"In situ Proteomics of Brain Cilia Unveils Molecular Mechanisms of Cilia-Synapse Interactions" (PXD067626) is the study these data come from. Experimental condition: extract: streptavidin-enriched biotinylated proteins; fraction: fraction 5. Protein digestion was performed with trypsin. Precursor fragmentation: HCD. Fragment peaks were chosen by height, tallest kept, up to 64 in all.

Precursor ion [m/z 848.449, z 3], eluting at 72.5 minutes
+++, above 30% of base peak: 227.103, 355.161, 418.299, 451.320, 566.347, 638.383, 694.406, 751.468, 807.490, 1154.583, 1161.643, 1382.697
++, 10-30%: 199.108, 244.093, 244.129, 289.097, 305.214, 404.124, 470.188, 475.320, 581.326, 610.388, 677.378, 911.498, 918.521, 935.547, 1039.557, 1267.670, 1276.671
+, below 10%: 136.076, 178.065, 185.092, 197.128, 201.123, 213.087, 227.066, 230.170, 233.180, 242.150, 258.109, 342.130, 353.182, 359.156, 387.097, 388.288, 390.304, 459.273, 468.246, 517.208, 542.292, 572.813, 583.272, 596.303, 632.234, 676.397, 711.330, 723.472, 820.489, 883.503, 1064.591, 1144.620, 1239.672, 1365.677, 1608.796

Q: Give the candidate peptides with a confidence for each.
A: (tmtpro)-IGYIC(cam)QDIDPEQLQDK(tmtpro) [near certain]

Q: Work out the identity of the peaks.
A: 451.320 y1 | 566.347 y2 | 694.406 y3 | 807.490 y4 | 935.547 y5 | 1064.591 y6 | 1161.643 y7 | 581.326 y7^2 | 1276.671 y8 | 418.299 b1 | 475.320 b2 | 638.383 b3 | 751.468 b4 | 911.498 b5 | 1039.557 b6 | 1154.583 b7 | 1267.670 b8 | 1382.697 b9 | 1608.796 b11 | 676.397 y3-H2O | 677.378 y3-NH3 | 918.521 y5-NH3 | 459.273 y5-H2O^2 | 1144.620 y7-NH3 | 572.813 y7-NH3^2 | 1365.677 b9-NH3 | 390.304 a1 | 610.388 a3 | 723.472 a4 | 883.503 a5 | 1239.672 a8 | 185.092 internal DP-CO | 199.108 internal PE-CO | 213.087 internal DP | 227.103 internal PE | 242.150 internal QL | 244.093 internal QD | 258.109 internal EQ | 289.097 internal C(cam)Q | 342.130 internal DPE | 355.161 internal PEQ | 404.124 internal C(cam)QD | 468.246 internal PEQL | 470.188 internal DPEQ | 517.208 internal IC(cam)QD | 596.303 internal PEQLQ | 711.330 internal PEQLQD | 136.076 Imm-Y | 305.214 tag ion